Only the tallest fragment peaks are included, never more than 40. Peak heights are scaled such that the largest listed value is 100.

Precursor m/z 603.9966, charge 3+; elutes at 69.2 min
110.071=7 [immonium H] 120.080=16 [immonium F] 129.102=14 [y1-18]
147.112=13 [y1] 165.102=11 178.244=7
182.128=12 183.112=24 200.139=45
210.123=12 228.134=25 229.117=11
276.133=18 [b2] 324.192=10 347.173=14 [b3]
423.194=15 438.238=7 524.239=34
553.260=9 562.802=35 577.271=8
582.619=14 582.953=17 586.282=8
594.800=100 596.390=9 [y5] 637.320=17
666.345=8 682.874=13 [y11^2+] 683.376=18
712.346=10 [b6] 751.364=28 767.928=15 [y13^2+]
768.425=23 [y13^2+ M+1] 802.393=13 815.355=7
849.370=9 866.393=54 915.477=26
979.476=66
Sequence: FQAVHEFQNLHALKK - 90%
Chemical formula: C84H128N24O21
Monoisotopic mass: 1808.9686 Da
Bond coverage: 6 of 14
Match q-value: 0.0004
Looks chimeric with: QVLDNLTM[Oxidation]EK [z=2] - b2 at 228.134, y3 at 423.194, y4 at 524.239, y5 at 637.320, b6 at 683.376, y6 at 751.364, y7 at 866.393, y8 at 979.476

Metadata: Conditions of this sample: organism: Saccharomyces cerevisiae. Proteolysis: trypsin. Spectra were acquired by HCD fragmentation.